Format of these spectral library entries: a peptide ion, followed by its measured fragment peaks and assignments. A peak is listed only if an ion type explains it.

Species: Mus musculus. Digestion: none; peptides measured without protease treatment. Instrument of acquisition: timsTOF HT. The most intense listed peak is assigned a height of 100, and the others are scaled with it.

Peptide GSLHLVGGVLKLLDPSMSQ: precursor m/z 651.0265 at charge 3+
<peaks>
234.107	45 y2
365.155	12 y3
395.207	9 b4
470.299	9 internal-KLLD
508.290	28 b5
578.865	20 b12-H2O++
587.874	33 b12++
644.415	15 b13++
647.243	11 y6-NH3
664.254	7 y6
664.378	12 b7
701.929	18 b14++
784.959	100 b16-H2O++
793.970	40 b16++
820.467	21 b9
838.965	16 y16-NH3++
850.476	22 b17-H2O++
859.492	54 b17++
894.498	20 b18-NH3++
903.007	48 b18++
1001.510	10 y9-NH3
1061.647	7 b11
</peaks>
Conf.: firm

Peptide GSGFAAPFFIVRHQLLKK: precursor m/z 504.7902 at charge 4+
<peaks>
275.212	31 y2
388.296	16 y3
392.201	11 internal-PFF
473.211	16 b6-H2O
509.321	69 y12+++
511.338	24 y8++
567.874	35 y9++
570.271	14 b7-H2O
641.415	65 y10++
714.942	63 y11++
763.470	100 y12++
798.995	14 y13++
834.497	19 y14++
</peaks>
Conf.: good

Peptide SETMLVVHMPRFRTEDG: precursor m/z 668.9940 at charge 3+
<peaks>
318.133	48 b3
431.152	6 b4-H2O
554.759	11 y9++
562.259	7 b5
563.283	8 b10++
596.969	18 y15+++
597.302	26 y15+++ 13C
623.291	44 y10++
662.988	19 parent-H2O+++
672.832	6 y11++
722.359	67 y12++
722.865	67 y12++ 13C
760.394	6 b7
778.902	83 y13++
844.430	45 y14++
894.952	100 y15++
</peaks>
Conf.: firm